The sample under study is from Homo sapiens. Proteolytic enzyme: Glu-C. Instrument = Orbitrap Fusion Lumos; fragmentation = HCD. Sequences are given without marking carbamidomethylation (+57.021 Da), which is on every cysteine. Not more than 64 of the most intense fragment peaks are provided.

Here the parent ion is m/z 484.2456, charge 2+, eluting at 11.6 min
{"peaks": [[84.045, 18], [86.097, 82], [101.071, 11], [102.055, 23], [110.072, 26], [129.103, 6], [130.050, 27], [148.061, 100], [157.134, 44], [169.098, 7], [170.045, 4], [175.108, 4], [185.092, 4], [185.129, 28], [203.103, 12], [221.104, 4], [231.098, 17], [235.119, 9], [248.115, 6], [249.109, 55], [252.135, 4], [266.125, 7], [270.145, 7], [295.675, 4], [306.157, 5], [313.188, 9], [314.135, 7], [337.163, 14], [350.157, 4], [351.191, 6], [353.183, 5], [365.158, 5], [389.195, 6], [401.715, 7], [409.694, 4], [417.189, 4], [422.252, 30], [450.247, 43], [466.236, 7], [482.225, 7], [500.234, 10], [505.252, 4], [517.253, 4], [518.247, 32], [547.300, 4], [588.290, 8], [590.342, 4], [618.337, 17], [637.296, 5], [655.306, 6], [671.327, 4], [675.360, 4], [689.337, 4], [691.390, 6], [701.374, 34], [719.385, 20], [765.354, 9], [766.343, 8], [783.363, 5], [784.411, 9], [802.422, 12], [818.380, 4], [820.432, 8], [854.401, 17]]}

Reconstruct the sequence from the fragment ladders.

The precursor sits at m/z 484.2456 with charge 2+, so the neutral mass is 966.477 Da.

Starting from water plus a proton (19.018), the y series reads from the C-terminus:
y1 148.061: +129.043 = E
y2 249.109: +101.048 = T
y3 350.157: +101.048 = T
y5 518.247: +168.090 = a gap that fits A + P (order open)
y6 655.306: +137.059 = H
y7 783.363: +128.057 = Q
y8 854.401: +71.038 = A
What remains between the final y ion and the whole peptide (MH+)? 113.08 = L/I

b-ion series, N-terminus onward, starting at 1.007 (a proton):
b2 185.129: +184.122 = a gap that fits A + L/I (order open)
b3 313.188: +128.059 = Q
b4 450.247: +137.059 = H
b5 547.300: +97.053 = P
b6 618.337: +71.037 = A
b7 719.385: +101.048 = T
b8 820.432: +101.047 = T
Gap from the last b ion to MH+ - H2O: 129.04 = E

Assigned peptide LAQHPATTE, theoretical mass 966.477 Da. The steps do not tell L from I, so the letters chosen there are not shown by the ladders.

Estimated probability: 99%
Peaks accounted for: 84.045 -> imm(E-18); 86.097 -> imm(L/I); 101.071 -> imm(Q); 102.055 -> imm(E); 110.072 -> imm(H); 130.050 -> y1-18; 148.061 -> y1; 157.134 -> a2; 169.098 -> internal PA; 175.108 -> internal TT-28; 185.092 -> internal TT-18; 185.129 -> b2; 203.103 -> internal TT; 231.098 -> y2-18; 235.119 -> internal HP; 249.109 -> y2; 252.135 -> internal PAT-18; 266.125 -> internal QH; 270.145 -> internal PAT; 306.157 -> internal HPA; 313.188 -> b3; 337.163 -> internal AQH; 350.157 -> y3; 351.191 -> b7-18^2+; 401.715 -> b8-18^2+; 422.252 -> a4; 450.247 -> b4; 500.234 -> y5-18; 518.247 -> y5; 547.300 -> b5; 590.342 -> a6; 618.337 -> b6; 637.296 -> y6-18; 655.306 -> y6; 691.390 -> a7; 701.374 -> b7-18; 719.385 -> b7; 765.354 -> y7-18; 766.343 -> y7-17; 783.363 -> y7; 802.422 -> b8-18; 820.432 -> b8; 854.401 -> y8